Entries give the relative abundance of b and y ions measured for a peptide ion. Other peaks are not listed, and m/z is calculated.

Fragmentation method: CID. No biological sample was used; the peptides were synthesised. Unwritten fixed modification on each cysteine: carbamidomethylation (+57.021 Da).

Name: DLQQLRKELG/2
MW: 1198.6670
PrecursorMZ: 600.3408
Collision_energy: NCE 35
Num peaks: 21
189.1234 2 y2
229.1183 8 b2
357.1768 7 b3
358.2267 1 y6++
422.2560 4 y7++
441.7614 2 b7++
446.2609 10 y4
485.2354 7 b4
486.2853 20 y8++
506.2827 85 b8++
542.8273 100 y9++
562.8248 53 b9++
598.3195 1 b5
602.3621 1 y5
715.4461 23 y6
754.4206 18 b6
843.5047 30 y7
882.5156 19 b7
971.5632 10 y8
1011.5582 6 b8
1084.6473 1 y9

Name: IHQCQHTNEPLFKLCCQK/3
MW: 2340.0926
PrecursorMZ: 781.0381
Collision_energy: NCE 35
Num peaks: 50
218.1047 1 y3++
251.1503 27 b2
270.1234 1 b4++
275.1714 2 y2
298.1200 1 y4++
334.1527 1 b5++
379.2088 12 b3
402.6821 2 b6++
418.7095 3 y6++
435.2020 7 y3
453.2060 3 b7++
492.2437 8 y7++
510.2274 9 b8++
539.2395 5 b4
548.7857 3 y8++
574.7487 24 b9++
595.2327 15 y4
597.3121 62 y9++
623.2751 15 b10++
661.8334 17 y10++
667.2980 12 b5
679.8171 11 b11++
708.3168 32 y5
718.8549 12 y11++
753.3513 33 b12++
769.3787 52 y12++
804.3570 9 b6
817.3988 8 b13++
836.4117 18 y6
837.9081 20 y13++
873.9409 6 b14++
905.4047 3 b7
953.9562 6 b15++
981.9528 56 y15++
983.4801 40 y7
1019.4476 12 b8
1033.9716 3 b16++
1045.9821 100 y16++
1096.5642 7 y8
1098.0009 9 b17++
1114.5115 4 y17++
1148.4901 29 b9
1193.6169 33 y9
1245.5430 1 b10
1322.6595 4 y10
1358.6270 3 b11
1436.7025 2 y11
1505.6954 1 b12
1537.7501 2 y12
1674.8091 1 y13

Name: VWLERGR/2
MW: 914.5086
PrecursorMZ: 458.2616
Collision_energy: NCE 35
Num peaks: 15
175.1190 19 y1
232.1404 32 y2
259.1457 11 y4++
286.1550 100 b2
315.6877 28 y5++
371.2057 20 b6++
388.2415 69 y3
399.2391 26 b3
408.7274 85 y6++
517.2841 21 y4
528.2817 14 b4
630.3682 64 y5
684.3828 11 b5
741.4042 19 b6
816.4475 7 y6

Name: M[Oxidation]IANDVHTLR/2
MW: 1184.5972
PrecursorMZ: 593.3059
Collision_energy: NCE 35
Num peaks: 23
175.1190 1 y1
261.1267 9 b2
288.2030 3 y2
313.1927 1 y5++
332.1638 8 b3
389.2507 12 y3
399.1842 1 b7++
427.7276 3 y7++
446.2068 3 b4
463.2462 11 y8++
506.2500 1 b9++
519.7881 1 y9++
526.3096 19 y4
561.2337 100 b5
625.3780 15 y5
660.3021 3 b6
740.4050 7 y6
797.3610 8 b7
854.4479 22 y7
898.4088 3 b8
925.4850 35 y8
1011.4928 5 b9
1038.5691 3 y9

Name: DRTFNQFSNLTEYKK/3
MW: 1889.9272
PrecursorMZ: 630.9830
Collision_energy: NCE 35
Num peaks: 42
187.0951 3 b3++
219.6392 1 y3++
272.1353 10 b2
275.2078 6 y2
284.1605 4 y4++
317.6508 9 b5++
334.6843 4 y5++
373.1830 17 b3
381.6801 14 b6++
391.2263 7 y6++
438.2711 34 y3
448.2478 10 y7++
455.2143 15 b7++
491.7638 28 y8++
498.7303 17 b8++
520.2514 23 b4
555.7518 15 b9++
565.2980 27 y9++
567.3137 47 y4
612.2938 100 b10++
634.2944 8 b5
662.8177 6 b11++
668.3614 73 y5
686.3488 7 y11++
727.3389 18 b12++
759.8830 12 y12++
762.3529 79 b6
781.4454 34 y6
808.8706 6 b13++
810.4069 4 y13++
872.9181 13 b14++
888.4574 3 y14++
895.4883 34 y7
909.4213 25 b7
982.5204 62 y8
996.4534 11 b8
1110.4963 12 b9
1129.5887 17 y9
1223.5803 3 b10
1324.6281 1 b11
1453.6707 2 b12
1616.7340 1 b13